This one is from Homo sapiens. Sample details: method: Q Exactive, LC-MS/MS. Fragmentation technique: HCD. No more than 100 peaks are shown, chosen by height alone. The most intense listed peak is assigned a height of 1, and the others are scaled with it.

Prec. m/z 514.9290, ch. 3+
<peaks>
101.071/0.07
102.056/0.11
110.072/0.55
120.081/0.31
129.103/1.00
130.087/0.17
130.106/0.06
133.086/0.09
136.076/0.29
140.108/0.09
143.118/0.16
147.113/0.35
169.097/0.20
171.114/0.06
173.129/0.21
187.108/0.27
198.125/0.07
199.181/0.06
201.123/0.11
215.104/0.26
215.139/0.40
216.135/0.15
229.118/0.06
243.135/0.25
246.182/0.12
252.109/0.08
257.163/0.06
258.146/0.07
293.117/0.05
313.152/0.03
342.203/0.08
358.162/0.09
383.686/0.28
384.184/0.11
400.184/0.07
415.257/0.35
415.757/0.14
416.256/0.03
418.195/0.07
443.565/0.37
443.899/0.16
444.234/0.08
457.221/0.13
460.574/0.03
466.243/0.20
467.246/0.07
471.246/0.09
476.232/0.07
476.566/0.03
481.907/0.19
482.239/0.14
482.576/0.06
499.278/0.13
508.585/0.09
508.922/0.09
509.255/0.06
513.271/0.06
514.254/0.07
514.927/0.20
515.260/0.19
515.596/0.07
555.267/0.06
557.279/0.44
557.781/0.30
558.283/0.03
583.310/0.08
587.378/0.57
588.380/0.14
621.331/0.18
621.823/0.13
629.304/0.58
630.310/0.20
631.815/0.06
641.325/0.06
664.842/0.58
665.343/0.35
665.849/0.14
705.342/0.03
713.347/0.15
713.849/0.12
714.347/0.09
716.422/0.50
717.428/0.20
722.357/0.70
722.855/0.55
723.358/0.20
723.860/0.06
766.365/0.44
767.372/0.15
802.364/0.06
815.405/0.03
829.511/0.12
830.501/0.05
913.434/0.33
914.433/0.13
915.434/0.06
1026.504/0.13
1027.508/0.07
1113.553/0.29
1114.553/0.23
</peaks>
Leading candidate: VDSKSLFHYRQY (confidence 0.99)
Mods: none; Chemical formula: C71H103N19O20; Mass error: +1.6 ppm; Intensity explained: 60%; Source protein: Carbamoyl-phosphate synthase [ammonia], mitochondrial (CPS1, P31327); Position in protein: 1483-1494; Taxon: Homo sapiens; Residues the ladder does not order: S5-L6, R10-Y12
Labelled peaks: 722.357 (y_11²⁺) | 629.304 (y_4) | 664.842 (y_10²⁺) | 110.072 (H immonium) | 722.855 (y_11²⁺ M+1) | 766.365 (y_5) | 557.279 (y_8²⁺) | 443.565 (y_10³⁺) | 665.343 (y_10²⁺ M+1) | 913.434 (y_6) | 120.081 (F immonium) | 557.781 (y_8²⁺ M+1) | 136.076 (Y immonium) | 1113.553 (y_8) | 383.686 (y_5²⁺) | 187.108 (a_2) | 215.104 (b_2) | 1114.553 (y_8 M+1) | 173.129 (internal SL-CO) | 514.927 (parent³⁺) | 723.358 (y_11²⁺ M+2) | 630.310 (y_4 M+1) | 466.243 (y_3) | 515.260 (parent³⁺ M+1) | 481.907 (y_11³⁺) | 621.331 (y_9²⁺) | 443.899 (y_10³⁺ M+1) | 767.372 (y_5 M+1) | 713.347 (y_11-H2O²⁺) | 216.135 (internal SK) | 482.239 (y_11³⁺ M+1) | 665.849 (y_10²⁺ M+2) | 457.221 (y_6²⁺) | 914.433 (y_6 M+1) | 713.849 (y_11-H2O²⁺ M+1) | 201.123 (internal SL) | 384.184 (y_5²⁺ M+1) | 714.347 (y_11-H2O²⁺ M+2) | 444.234 (y_10³⁺ M+2) | 515.596 (parent³⁺ M+2) | 418.195 (internal DSKS) | 467.246 (y_3 M+1) | 198.125 (internal SK-H2O) | 101.071 (Q immonium) | 482.576 (y_11³⁺ M+2) | 723.860 (y_11²⁺ M+3) | 915.434 (y_6 M+2) | 293.117 (y_2-NH3) | 558.283 (y_8²⁺ M+2)